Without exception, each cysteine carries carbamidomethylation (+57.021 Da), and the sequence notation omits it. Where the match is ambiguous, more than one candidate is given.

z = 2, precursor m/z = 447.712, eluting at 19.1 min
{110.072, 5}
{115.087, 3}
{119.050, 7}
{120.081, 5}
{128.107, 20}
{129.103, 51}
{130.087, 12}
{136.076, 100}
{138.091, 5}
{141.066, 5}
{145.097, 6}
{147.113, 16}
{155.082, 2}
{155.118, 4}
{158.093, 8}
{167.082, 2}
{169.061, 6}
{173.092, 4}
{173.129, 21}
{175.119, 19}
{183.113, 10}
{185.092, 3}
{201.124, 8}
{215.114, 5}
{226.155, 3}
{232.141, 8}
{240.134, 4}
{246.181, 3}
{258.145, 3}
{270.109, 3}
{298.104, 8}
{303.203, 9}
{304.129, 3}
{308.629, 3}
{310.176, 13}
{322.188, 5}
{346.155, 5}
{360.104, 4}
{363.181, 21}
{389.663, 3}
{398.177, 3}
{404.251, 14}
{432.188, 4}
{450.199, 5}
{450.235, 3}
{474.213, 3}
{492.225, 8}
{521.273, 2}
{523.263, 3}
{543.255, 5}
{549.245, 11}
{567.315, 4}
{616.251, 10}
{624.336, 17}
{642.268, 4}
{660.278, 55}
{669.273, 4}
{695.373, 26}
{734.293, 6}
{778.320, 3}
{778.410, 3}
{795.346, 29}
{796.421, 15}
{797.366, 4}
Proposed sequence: VYT[-18.0106]GEMGR, probability 0.85
Theoretical neutral mass: 893.4065 Da
Bond coverage: 6 of 7
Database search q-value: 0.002
Species: Mus musculus
Observed mass: 893.409 Da
Residues the ladder does not order: Y2-T3
Explained peaks: 136.08 -> immonium Y | 795.35 -> y7 | 363.18 -> y3 | 175.12 -> y1 | 549.25 -> y5 | 158.09 -> y1-NH3 | 492.23 -> y4 | 232.14 -> y2 | 346.16 -> y3-NH3 | 215.11 -> y2-NH3 | 389.66 -> y7-NH3 2+ | 398.18 -> y7 2+ | 304.13 -> internal-YT[-18.0106]G | 474.21 -> y4-H2O | 270.11 -> internal-T[-18.0106]GE | 778.32 -> y7-NH3

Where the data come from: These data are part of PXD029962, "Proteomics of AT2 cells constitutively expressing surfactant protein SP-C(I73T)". Sample source (organism): Mus musculus. Conditions of this sample: strain: C57BL/6J; material: isolated lung alveolar type 2 cells; genotype: Sftpc I73T knock-in with Emc3 deletion in AT2 cells (I73T/CreERT;Emc3 flox/flox). Digestion was done with trypsin. Mass spectrometer: Q Exactive HF. Fragmentation method: HCD.